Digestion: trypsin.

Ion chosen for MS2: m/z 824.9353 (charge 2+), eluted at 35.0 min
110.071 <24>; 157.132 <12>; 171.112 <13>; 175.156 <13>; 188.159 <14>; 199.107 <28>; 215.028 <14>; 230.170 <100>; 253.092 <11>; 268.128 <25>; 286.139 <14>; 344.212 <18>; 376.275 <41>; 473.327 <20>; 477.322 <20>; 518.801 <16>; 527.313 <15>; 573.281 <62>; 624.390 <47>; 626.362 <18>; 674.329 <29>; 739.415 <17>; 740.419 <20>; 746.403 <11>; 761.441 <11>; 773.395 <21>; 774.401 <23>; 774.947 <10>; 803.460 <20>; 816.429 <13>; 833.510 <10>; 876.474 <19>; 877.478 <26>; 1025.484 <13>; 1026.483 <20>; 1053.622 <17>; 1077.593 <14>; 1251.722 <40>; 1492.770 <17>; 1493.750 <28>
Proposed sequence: [TMT6plex]-NNDTVHDFTK[TMT6plex] 99%
Modifications: a TMT 6/10/11-plex tag on the N-terminus and a TMT 6/10/11-plex tag on K10
Molecular formula: C66[13C]8H115N17[15N]2O23
Calculated monoisotopic mass: 1647.8622 Da
Mass error: -3.7 ppm
Share of listed intensity explained: 47%
Cleavages seen: 8 of 9
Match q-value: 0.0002
Stretches of unproven order: N2-D3
Marked peaks: 110.071 -> immonium H | 230.170 -> whole tag | 344.212 -> b1 | 376.275 -> y1 | 477.322 -> y2 | 573.281 -> b3 | 624.390 -> y3 | 674.329 -> b4 | 739.415 -> y4 | 773.395 -> b5 | 816.429 -> p-NH3++ | 876.474 -> y5 | 1025.484 -> b7